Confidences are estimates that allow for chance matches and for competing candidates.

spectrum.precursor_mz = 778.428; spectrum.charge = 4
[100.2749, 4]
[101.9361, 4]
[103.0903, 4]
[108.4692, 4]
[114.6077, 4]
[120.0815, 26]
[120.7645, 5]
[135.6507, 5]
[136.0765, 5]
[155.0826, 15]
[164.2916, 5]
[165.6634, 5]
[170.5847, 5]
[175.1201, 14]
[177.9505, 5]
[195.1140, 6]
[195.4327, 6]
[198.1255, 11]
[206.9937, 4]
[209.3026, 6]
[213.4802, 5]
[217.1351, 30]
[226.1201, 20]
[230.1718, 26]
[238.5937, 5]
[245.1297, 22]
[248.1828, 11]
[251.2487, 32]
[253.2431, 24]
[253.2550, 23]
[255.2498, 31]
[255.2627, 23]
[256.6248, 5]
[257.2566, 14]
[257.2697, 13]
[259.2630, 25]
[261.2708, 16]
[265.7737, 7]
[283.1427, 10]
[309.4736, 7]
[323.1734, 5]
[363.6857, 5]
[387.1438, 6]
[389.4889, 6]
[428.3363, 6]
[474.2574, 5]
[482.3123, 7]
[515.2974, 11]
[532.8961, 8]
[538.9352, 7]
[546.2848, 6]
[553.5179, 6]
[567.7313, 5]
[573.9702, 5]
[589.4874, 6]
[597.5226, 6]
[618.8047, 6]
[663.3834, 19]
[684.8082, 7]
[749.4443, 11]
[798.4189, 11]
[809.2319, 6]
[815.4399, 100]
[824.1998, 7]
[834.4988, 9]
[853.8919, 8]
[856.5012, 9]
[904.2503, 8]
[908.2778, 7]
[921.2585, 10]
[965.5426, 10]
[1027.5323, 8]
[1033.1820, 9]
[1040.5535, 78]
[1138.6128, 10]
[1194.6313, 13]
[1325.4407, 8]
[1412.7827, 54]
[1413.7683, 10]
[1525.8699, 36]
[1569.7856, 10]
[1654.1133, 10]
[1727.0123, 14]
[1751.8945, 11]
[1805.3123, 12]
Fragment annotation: imm. F 120.0815, y1 175.1201, intact tag 230.1718, int(QPG) 283.1427, int(PPQ) 323.1734, y5-H2O 515.2974, b7++ 663.3834, y8-NH3 798.4189, y8 815.4399, y10 1040.5535, y12 1194.6313, b8 1412.7827, b9 1525.8699
What it could be: {"[+229.1629]-FVK[+229.1629]EEFSSIPFFGPPQPGQTGSIR": "90%"}
Modifications: a TMT 6/10/11-plex tag on the N-terminus and a TMT 6/10/11-plex tag on K3 | Elemental formula: C140[13C]8H222N32[15N]2O39 | Bonds covered: 7 of 23 | Order not shown by the fragments: F1-S7, P10-F12, G13-P14, P15-Q16, P17-I23

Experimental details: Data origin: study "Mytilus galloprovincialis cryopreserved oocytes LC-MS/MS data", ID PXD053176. The specimen is from Mytilus galloprovincialis. Experimental condition: material: oocytes; multiplexed conditions: seawater control, DMSO 1.5 M, ethylene glycol 1.5 M, each cryoprotectant with flash freezing or monitored slow freezing; fraction: 8. Peptides were produced with trypsin as the protease. Source instrument: LTQ Orbitrap Elite.